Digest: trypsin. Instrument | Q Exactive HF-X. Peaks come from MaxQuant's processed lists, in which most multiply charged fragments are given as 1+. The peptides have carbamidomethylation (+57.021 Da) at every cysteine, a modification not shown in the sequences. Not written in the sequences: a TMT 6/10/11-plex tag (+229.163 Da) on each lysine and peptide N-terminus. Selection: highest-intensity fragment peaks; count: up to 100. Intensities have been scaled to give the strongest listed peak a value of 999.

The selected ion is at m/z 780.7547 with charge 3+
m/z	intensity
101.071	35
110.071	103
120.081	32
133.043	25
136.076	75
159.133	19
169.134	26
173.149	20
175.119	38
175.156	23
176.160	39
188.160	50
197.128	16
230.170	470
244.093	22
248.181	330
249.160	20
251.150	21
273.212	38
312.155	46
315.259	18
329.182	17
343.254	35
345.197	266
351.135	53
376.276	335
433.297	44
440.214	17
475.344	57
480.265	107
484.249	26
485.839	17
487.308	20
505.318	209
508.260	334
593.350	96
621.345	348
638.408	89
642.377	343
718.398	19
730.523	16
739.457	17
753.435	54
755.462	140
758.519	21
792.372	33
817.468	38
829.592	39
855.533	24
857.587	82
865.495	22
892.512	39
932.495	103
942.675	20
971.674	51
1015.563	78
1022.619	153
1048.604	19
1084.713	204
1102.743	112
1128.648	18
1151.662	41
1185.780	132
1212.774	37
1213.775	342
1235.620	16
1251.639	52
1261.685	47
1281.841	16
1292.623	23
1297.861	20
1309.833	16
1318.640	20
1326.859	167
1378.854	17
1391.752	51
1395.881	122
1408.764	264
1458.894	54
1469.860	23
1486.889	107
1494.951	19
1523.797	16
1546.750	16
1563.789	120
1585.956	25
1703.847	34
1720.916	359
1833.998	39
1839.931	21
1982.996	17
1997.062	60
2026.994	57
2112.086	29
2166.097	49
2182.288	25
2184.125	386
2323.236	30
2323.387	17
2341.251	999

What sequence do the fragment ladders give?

Precursor: m/z 780.7547; charge: 3+; neutral mass: 2339.242 Da.

Starting from water plus a proton (19.018), the y series reads from the C-terminus:
y1 376.276: +357.258 = K(+229.16)
y2 475.344: +99.068 = V
y3 638.408: +163.064 = Y
y4 753.435: +115.027 = D
y6 1022.619: +269.184 = a gap, perhaps L/I + R
y7 1151.662: +129.043 = E
y9 1408.764: +257.102 = a gap, perhaps A + W, or C(+57.02) + P, or E + Q
y10 1523.797: +115.033 = D
From the end of the y ladder to the whole peptide (MH+): 816.45 = an unread stretch

Series: b; read from: N-terminus; start: a proton (1.007):
b1 345.197: +344.190 = D with the terminal +229.16
b2 508.260: +163.063 = Y
b3 621.345: +113.085 = L/I
b4 718.398: +97.053 = P
b5 817.468: +99.070 = V
b6 932.495: +115.027 = D
b? 1318.640: +386.145 = an unread stretch

From these steps alone: DYLPVD[gap 257.102]E[gap 269.184]DYVK. L = Leu or Ile.

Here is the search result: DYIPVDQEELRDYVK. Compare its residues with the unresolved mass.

Gap 257.102 -> QE (257.101)
Gap 269.184 -> LR (269.185)
Whole peptide: calculated 2339.241 Da, measured 2339.242.

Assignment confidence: 0.99
Ion assignments:
imm(Q) 101.07
imm(Y) 136.08
intact tag 230.17
internal PVD 312.16
b1 345.20
y1 376.28
internal PVDQ 440.21
y2 475.34
a2 480.27
b2 508.26
a3 593.35
b3 621.35
y3 638.41
b4 718.40
y4 753.44
b5 817.47
y5-NH3 892.51
b6 932.50
y6 1022.62
y7 1151.66
b9 1318.64
y9 1408.76
y10 1523.80